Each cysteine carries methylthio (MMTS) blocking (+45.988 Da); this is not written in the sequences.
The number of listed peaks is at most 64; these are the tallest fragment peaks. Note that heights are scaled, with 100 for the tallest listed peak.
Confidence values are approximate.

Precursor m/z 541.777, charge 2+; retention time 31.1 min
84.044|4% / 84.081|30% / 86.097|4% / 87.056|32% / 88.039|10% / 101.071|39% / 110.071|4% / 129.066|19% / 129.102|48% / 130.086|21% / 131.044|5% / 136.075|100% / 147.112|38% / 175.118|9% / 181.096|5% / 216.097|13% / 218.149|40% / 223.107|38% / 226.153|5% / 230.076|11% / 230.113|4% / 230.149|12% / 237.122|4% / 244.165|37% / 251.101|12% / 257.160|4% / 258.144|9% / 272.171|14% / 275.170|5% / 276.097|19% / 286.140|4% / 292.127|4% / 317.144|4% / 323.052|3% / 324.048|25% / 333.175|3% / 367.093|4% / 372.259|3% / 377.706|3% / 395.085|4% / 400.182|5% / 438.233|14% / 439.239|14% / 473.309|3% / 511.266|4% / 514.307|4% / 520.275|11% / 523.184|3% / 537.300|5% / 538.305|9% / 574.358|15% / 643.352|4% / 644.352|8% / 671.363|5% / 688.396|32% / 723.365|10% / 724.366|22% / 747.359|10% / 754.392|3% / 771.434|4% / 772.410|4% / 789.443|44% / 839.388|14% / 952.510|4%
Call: [Carbamyl]-SYTNTTKPK
Conf.: 90%
Modifications: carbamylation on the N-terminus; Elemental formula: C46H75N13O17; Calculated mass: 1081.5404 Da; Cleavages seen: 8 of 8; Measured neutral mass: 1081.539 Da; Order taken from the database: none
Peak assignments: 136.075 [Y immonium], 129.102 [y1-H2O], 789.443 [y7], 147.112 [y1], 244.165 [y2], 87.056 [N immonium], 688.396 [y6], 84.081 [K-NH3 immonium], 130.086 [y1-NH3], 276.097 [b2-H2O], 574.358 [y5], 839.388 [b7], 226.153 [y2-H2O], 671.363 [y6-NH3], 131.044 [b1], 772.410 [y7-NH3], 317.144 [int. TNT], 771.434 [y7-H2O], 952.510 [y8], 372.259 [y3], 473.309 [y4]

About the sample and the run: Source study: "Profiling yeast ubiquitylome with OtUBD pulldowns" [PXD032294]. The sample material stems from Saccharomyces cerevisiae. Conditions of this sample: material: whole cell lysate, affinity pulldown eluate; medium: YPD; time: mid-exponential phase. Protein digestion was performed with trypsin. For these measurements the instrument was Q Exactive.